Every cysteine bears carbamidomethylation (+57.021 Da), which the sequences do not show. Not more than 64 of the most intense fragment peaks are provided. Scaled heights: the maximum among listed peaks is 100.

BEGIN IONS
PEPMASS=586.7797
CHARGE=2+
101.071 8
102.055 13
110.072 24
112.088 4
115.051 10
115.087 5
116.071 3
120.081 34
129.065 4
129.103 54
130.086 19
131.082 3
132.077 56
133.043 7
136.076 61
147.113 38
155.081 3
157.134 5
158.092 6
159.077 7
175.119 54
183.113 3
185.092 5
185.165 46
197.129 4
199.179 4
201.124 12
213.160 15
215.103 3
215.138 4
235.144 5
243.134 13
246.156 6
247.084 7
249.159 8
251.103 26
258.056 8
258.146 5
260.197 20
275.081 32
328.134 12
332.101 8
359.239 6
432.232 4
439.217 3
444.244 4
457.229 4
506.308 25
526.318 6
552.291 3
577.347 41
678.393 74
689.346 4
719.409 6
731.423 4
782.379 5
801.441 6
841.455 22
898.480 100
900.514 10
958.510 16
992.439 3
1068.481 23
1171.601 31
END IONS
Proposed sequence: NCGYTAFIAR
Reliability: almost certain, 99%
Elemental formula: C51H77N15O15S; Error: +0.4 ppm; Source protein: FACT complex subunit (Tb03.5L5.860, Q580R3); Residues: 261-270; Precursor neutral mass: 1171.545 Da; Order not shown by the fragments: N1-C2
Fragment ions:
y1	175.119
y2	246.156
y3	359.239
y4	506.308
y5	577.347
y6	678.393
y7	841.455
y8	898.480
b2	275.081
b3	332.101
y1-NH3	158.092
b2-NH3	258.056
a2	247.084
imm. R-NH3	112.088
imm. F	120.081
imm. C(cam)	133.043
imm. Y	136.076

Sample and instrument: The sample is from Trypanosoma brucei. Conditions of this sample: material: cells; time: bloodstream form. The peptides come from proteins digested with trypsin. These spectra were measured on Q Exactive. Note that fragments of known charge are reported as if singly charged.